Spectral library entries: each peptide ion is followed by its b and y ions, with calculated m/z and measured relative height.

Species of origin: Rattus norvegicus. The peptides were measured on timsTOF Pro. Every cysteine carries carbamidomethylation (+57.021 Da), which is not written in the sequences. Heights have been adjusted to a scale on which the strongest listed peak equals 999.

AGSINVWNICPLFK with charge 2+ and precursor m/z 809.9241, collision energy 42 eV
294.181 : 650 (y2+);
329.182 : 999 (b4+);
443.225 : 264 (b5+);
504.318 : 481 (y4+);
542.293 : 820 (b6+);
664.349 : 245 (y5+);
728.373 : 528 (b7+);
777.433 : 368 (y6+);
891.476 : 198 (y7+);
1077.555 : 829 (y8+);
1176.623 : 339 (y9+);
1290.666 : 528 (y10+)

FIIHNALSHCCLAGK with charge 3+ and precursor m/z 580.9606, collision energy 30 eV
204.134 : 542 (y2+);
261.160 : 853 (b2+);
275.171 : 431 (y3+);
388.255 : 500 (y4+);
423.191 : 913 (y7++);
517.283 : 887 (b9++);
548.286 : 551 (y5+);
558.768 : 706 (y10++);
615.790 : 706 (y11++);
684.319 : 551 (y12++);
696.383 : 301 (b6+);
708.317 : 422 (y6+);
733.855 : 999 (b12++);
740.861 : 612 (y13++);
797.403 : 525 (y14++);
797.885 : 370 (b14++);
809.467 : 784 (b7+);
932.408 : 362 (y8+);
1230.572 : 413 (y11+)

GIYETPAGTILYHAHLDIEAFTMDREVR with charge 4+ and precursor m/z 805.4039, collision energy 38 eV
463.219 : 999 (b4+);
559.331 : 390 (y4+);
744.380 : 939 (b14++);
866.428 : 919 (y14++);
901.946 : 529 (y15++);
970.476 : 669 (y16++);
1083.547 : 180 (b20++);
1108.549 : 859 (y18++);
1279.645 : 420 (y22++);
1328.171 : 579 (y23++)

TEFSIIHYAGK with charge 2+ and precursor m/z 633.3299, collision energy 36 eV
231.098 : 859 (b2+);
275.171 : 500 (y3+);
378.166 : 798 (b3+);
438.235 : 456 (y4+);
465.198 : 342 (b4+);
575.294 : 798 (y5+);
688.378 : 570 (y6+);
691.366 : 500 (b6+);
801.462 : 736 (y7+);
828.425 : 517 (b7+);
888.494 : 175 (y8+);
991.488 : 289 (b8+);
1035.562 : 999 (y9+);
1062.526 : 184 (b9+)

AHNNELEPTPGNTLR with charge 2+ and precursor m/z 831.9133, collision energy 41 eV
323.146 : 550 (b3+);
437.189 : 724 (b4+);
566.232 : 522 (b5+);
657.368 : 431 (y6+);
679.316 : 559 (b6+);
808.358 : 816 (b7+);
855.468 : 999 (y8+);
984.511 : 385 (y9+);
1006.459 : 183 (b9+);
1340.680 : 92 (y12+);
1454.723 : 266 (y13+)

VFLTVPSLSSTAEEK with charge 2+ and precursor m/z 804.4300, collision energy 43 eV
247.144 : 506 (b2+);
360.228 : 552 (b3+);
461.276 : 342 (b4+);
476.235 : 335 (y4+);
560.344 : 467 (b5+);
577.283 : 296 (y5+);
664.315 : 296 (y6+);
751.347 : 335 (y7+);
864.431 : 414 (y8+);
951.463 : 309 (y9+);
1048.516 : 999 (y10+);
1132.625 : 59 (b11+);
1147.584 : 605 (y11+);
1248.632 : 59 (y12+)

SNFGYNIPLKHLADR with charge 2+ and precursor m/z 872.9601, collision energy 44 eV
349.151 : 843 (b3+);
361.183 : 989 (y3+);
474.267 : 468 (y4+);
569.235 : 479 (b5+);
611.326 : 562 (y5+);
683.278 : 375 (b6+);
739.421 : 510 (y6+);
796.362 : 999 (b7+);
949.558 : 749 (y8+);
1062.642 : 677 (y9+);
1176.685 : 104 (y10+);
1339.748 : 416 (y11+);
1396.770 : 468 (y12+)

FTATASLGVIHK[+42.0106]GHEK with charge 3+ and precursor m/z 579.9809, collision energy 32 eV
413.214 : 336 (y3+);
470.236 : 999 (y4+);
523.791 : 964 (y9++);
623.849 : 663 (y11++);
640.341 : 460 (y5+);
659.367 : 964 (y12++);
709.891 : 575 (y13++);
745.410 : 460 (y14++);
777.400 : 566 (y6+);
795.934 : 539 (y15++);
890.484 : 389 (y7+);
989.553 : 513 (y8+);
1046.574 : 672 (y9+);
1159.658 : 345 (y10+);
1246.690 : 310 (y11+)

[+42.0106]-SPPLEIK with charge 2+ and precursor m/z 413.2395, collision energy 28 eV
260.197 : 190 (y2+);
389.239 : 201 (y3+);
437.239 : 154 (b4+);
502.324 : 176 (y4+);
599.376 : 999 (y5+)

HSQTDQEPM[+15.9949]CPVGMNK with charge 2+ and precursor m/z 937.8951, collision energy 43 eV
261.156 : 449 (y2+);
392.196 : 440 (y3+);
449.218 : 999 (y4+);
454.204 : 127 (b4+);
548.286 : 525 (y5+);
569.231 : 457 (b5+);
697.290 : 449 (b6+);
826.333 : 770 (b7+);
1049.458 : 237 (y9+);
1070.421 : 237 (b9+);
1178.500 : 356 (y10+);
1426.573 : 398 (b12+);
1614.635 : 195 (b14+)

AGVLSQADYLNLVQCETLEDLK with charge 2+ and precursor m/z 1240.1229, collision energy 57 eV
341.218 : 423 (b4+);
375.224 : 999 (y3+);
428.250 : 343 (b5+);
504.266 : 472 (y4+);
556.309 : 294 (b6+);
617.350 : 343 (y5+);
627.346 : 515 (b7+);
718.398 : 686 (y6+);
742.373 : 362 (b8+);
847.441 : 417 (y7+);
905.436 : 380 (b9+);
1007.471 : 539 (y8+);
1018.520 : 331 (b10+);
1132.563 : 466 (b11+);
1135.530 : 349 (y9+);
1234.598 : 264 (y10+);
1245.647 : 405 (b12+);
1344.716 : 276 (b13+);
1347.682 : 245 (y11+);
1461.725 : 282 (y12+);
1472.774 : 123 (b14+);
1574.809 : 386 (y13+)

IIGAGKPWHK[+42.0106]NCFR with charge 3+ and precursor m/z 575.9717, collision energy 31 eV
284.197 : 125 (b3+);
452.216 : 166 (y6++);
482.218 : 22 (y3+);
593.782 : 262 (y8++);
596.261 : 104 (y4+);
622.849 : 94 (b11++);
686.341 : 147 (y10++);
721.859 : 107 (y11++);
750.370 : 999 (y12++);
766.366 : 82 (y5+);
806.912 : 162 (y13++);
823.482 : 41 (b8+);
903.425 : 176 (y6+);
1186.557 : 59 (y8+)